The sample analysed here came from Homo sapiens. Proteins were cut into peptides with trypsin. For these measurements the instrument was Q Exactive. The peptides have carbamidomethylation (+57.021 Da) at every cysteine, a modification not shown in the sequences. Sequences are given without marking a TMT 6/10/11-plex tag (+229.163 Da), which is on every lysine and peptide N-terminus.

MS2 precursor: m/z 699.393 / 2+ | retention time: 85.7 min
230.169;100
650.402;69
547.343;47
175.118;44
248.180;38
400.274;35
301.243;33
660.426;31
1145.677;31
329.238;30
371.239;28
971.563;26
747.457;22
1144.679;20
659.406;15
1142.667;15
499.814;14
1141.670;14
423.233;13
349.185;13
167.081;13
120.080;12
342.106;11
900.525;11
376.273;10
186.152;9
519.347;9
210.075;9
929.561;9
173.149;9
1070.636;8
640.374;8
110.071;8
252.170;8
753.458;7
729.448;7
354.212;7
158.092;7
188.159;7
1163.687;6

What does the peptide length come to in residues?
A total of 10 residues.

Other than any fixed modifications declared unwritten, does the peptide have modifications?
Yes; phosphorylation on S7.

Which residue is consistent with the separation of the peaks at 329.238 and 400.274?
The match is alanine (A): gap 71.036, residue mass 71.037.

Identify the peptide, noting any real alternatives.
* VAFISLS(ph)PVR (very high, 98%)

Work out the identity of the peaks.
230.169 = whole tag, 650.402 = parent-H3PO4++, 547.343 = b(3)+, 175.118 = y(1)+, 400.274 = b(2)+, 301.243 = a(1)+, 660.426 = b(4)+, 329.238 = b(1)+, 371.239 = y(3)+, 971.563 = y(9)-H3PO4+, 747.457 = b(5)+, 120.080 = imm F, 900.525 = y(8)-H3PO4+, 519.347 = a(3)+, 929.561 = b(7)-H3PO4+, 640.374 = y(6)-H3PO4+, 753.458 = y(7)-H3PO4+, 729.448 = b(5)-H2O+, 354.212 = y(3)-NH3+, 158.092 = y(1)-NH3+

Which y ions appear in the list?
y1 and y3.

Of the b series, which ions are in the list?
b1, b2, b3, b4 and b5.